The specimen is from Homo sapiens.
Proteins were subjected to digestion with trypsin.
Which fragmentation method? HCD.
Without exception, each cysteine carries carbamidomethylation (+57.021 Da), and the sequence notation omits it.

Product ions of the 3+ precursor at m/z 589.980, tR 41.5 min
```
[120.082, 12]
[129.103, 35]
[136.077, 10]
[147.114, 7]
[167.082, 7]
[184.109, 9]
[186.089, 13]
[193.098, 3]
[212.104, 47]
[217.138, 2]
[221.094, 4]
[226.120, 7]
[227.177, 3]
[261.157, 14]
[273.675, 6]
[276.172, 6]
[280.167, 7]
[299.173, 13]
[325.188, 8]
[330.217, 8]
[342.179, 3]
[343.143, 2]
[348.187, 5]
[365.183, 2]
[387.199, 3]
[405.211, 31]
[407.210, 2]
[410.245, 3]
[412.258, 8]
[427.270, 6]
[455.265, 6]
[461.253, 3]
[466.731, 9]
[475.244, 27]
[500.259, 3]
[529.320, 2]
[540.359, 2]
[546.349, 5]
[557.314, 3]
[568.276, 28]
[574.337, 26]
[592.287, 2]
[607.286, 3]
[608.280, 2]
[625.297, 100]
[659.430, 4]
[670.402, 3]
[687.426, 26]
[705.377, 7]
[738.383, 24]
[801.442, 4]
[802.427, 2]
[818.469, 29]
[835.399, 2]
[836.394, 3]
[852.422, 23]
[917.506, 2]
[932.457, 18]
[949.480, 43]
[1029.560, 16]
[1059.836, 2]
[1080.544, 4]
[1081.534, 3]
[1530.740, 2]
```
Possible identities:
1) FKGQILMPNIGYGSNK selected as M+1 (very likely)
PTMs: none
Formula: C80H127N21O22S
Bond coverage: 13 of 15
Residues the ladder does not order: F1-K2, G3-Q4
Fragment ions: 147.114 = y1 +K, 261.157 = y2 +N, 348.187 = y3 +S, 405.211 = y4 +G, 568.276 = y5 +Y, 625.297 = y6 +G, 738.383 = y7 +I, 852.422 = y8 +N, 949.480 = y9 +P, 475.244 = y9^2, 276.172 = b2 +FK, 461.253 = b4 +GQ, 574.337 = b5 +I, 687.426 = b6 +L, 818.469 = b7 +M, 1029.560 = b9 +PN, 129.103 = y1-H2O, 387.199 = y4-H2O, 607.286 = y6-H2O, 835.399 = y8-NH3, 932.457 = y9-NH3, 466.731 = y9-NH3^2, 557.314 = b5-NH3, 670.402 = b6-NH3, 801.442 = b7-NH3, 659.430 = a6, 184.109 = internal-PN-CO, 186.089 = internal-GQ, 193.098 = internal-GY-CO, 212.104 = internal-PN, 221.094 = internal-GY, 227.177 = internal-IL, 299.173 = internal-GQI, 325.188 = internal-PNI, 343.143 = internal-MPN, 412.258 = internal-GQIL, 427.270 = internal-KGQI, 120.082 = Imm-F, 136.077 = Imm-Y